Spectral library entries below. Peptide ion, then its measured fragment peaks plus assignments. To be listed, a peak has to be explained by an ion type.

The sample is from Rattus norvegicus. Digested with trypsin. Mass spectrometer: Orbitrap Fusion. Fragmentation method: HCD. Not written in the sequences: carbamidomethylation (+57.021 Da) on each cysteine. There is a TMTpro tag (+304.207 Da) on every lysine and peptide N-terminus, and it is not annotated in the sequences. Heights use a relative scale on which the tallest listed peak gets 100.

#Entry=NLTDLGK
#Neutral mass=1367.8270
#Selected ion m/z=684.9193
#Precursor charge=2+
#mz|Intensity|ion
305.2141|50|whole tag
391.2619|15|a1
419.2568|100|b1
451.3194|47|y1
504.3460|21|a2
508.3407|72|y2
532.3408|34|b2
621.4244|64|y3
633.3885|20|b3
736.4505|21|y4
748.4151|88|b4
837.4999|15|y5
861.4984|21|b5
918.5182|11|b6
$$$$
Conf.: almost certain

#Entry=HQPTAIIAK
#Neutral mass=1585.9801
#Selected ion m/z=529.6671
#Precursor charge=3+
#mz|Intensity|ion
171.1127|8|internal PT-CO
181.0970|22|internal PT-H2O
199.1076|9|internal PT
221.6401|10|b1 2+
252.1341|27|internal PTA-H2O
270.1446|21|internal PTA
285.6694|92|b2 2+
305.2142|14|whole tag
334.1958|12|b3 2+
375.7142|99|b4-H2O 2+
383.2288|6|internal PTAI
384.7196|54|b4 2+
411.2328|44|b5-H2O 2+
414.2781|21|a1
420.2385|63|b5 2+
442.2730|88|b1
451.3196|62|y1
522.3568|99|y2
542.3367|11|a2
570.3315|100|b2
635.4407|56|y3
748.5247|8|y4
819.5616|8|y5
839.4677|7|b5
$$$$
Conf.: almost certain

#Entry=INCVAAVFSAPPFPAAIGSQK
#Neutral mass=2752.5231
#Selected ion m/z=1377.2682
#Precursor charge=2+
#mz|Intensity|ion
120.0807|14|Imm-F
240.1341|14|internal PAA
305.2142|57|whole tag
342.1808|29|internal PPF
390.3033|38|a1
418.2981|94|b1
451.3195|66|y1
510.2705|14|internal PPFPA
532.3409|38|b2
579.3779|22|y2
581.3076|31|internal PPFPAA
664.3765|22|a3
666.4085|23|y3
692.3715|56|b3
723.4313|80|y4
763.4446|25|a4
791.4398|59|b4
836.5154|26|y5
862.4767|83|b5
907.5518|23|y6
933.5138|100|b6
1032.5817|48|b7
1033.5851|60|b7 13C
1075.6415|46|y8
1179.6500|15|b8
1180.6534|17|b8 13C
1266.6810|12|b9
1267.6853|16|b9 13C
1416.8158|34|y11
$$$$
Conf.: almost certain